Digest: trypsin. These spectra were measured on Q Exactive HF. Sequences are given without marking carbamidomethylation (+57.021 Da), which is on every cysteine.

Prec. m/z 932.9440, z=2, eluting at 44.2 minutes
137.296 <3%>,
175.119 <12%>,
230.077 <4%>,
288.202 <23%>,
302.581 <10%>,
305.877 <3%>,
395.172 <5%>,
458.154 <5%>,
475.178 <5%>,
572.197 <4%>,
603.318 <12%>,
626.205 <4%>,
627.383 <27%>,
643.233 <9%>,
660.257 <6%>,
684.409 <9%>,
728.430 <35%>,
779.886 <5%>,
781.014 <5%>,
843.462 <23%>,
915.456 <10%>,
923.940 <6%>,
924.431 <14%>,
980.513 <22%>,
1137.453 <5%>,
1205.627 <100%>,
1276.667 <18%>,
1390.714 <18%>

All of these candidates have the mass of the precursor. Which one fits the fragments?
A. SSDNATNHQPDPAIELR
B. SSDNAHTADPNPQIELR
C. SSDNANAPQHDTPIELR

SSDNANAPQHDTPIELR, option C. Counting the matched b and y ions gives 4 for A, 4 for B and 13 for C.

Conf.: confident
What each peak is: 175.119 = y1, 288.202 = y2, 627.383 = y5, 728.430 = y6, 843.462 = y7, 980.513 = y8, 1205.627 = y10, 603.318 = y10^2, 1276.667 = y11, 1390.714 = y12, 475.178 = b5, 660.257 = b7, 1137.453 = b11, 779.886 = y14-NH3^2, 458.154 = b5-NH3, 572.197 = b6-NH3, 643.233 = b7-NH3, 923.940 = prec-H2O^2, 924.431 = prec-NH3^2, 230.077 = int. DN